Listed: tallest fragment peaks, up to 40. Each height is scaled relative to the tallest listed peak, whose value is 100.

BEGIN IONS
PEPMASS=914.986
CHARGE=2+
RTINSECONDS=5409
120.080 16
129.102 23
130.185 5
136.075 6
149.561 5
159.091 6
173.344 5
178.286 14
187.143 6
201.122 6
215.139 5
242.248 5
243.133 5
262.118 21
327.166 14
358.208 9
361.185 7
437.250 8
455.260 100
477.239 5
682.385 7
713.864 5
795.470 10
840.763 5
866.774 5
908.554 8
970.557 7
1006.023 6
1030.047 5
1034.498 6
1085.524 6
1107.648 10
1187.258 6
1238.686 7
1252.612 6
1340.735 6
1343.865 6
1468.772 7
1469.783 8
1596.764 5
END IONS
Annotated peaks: y3 (358.208), y4 (455.260), y6 (682.385), y7 (795.470), y8 (908.554), y10 (1107.648), y11 (1238.686), y13 (1468.772), b2 (262.118), b3 (361.185), b9 (1034.498), y1-H2O (129.102), y4-H2O (437.250), imm(F) (120.080), y13 iso1 (1469.783)
Peptide: FNVETMAQLLNIPPNK - very strong, 99%
Calculated mass: 1827.9553 Da; Share of listed intensity explained: 61%; Cleavages seen: 9 of 15; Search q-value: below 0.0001; Source protein: Liprin-beta-1 (PPFIBP1, Q86W92); Position in protein: 844-859; Species: Homo sapiens; Order taken from the database: F1-N2, E4-T5, A7-Q8, N11-I12, P14-K16

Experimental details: Origin (species): Homo sapiens. The study asks how the lysosomal protein TMEM55B coordinates cellular responses to oxidative stress. GFP-tagged TMEM55B (wild type or the PPXY-motif mutant P66A) was immunoprecipitated from U2OS cells treated with or without sodium arsenite, and the interactors and ubiquitination sites of TMEM55B were identified by mass spectrometry. The sample: strain: U2OS; material: cells; genotype: overexpression of TMEM55B-GFP; extract: GFP immunoprecipitation, gel bands. Digested with trypsin. Setup: Orbitrap Fusion Lumos, HCD.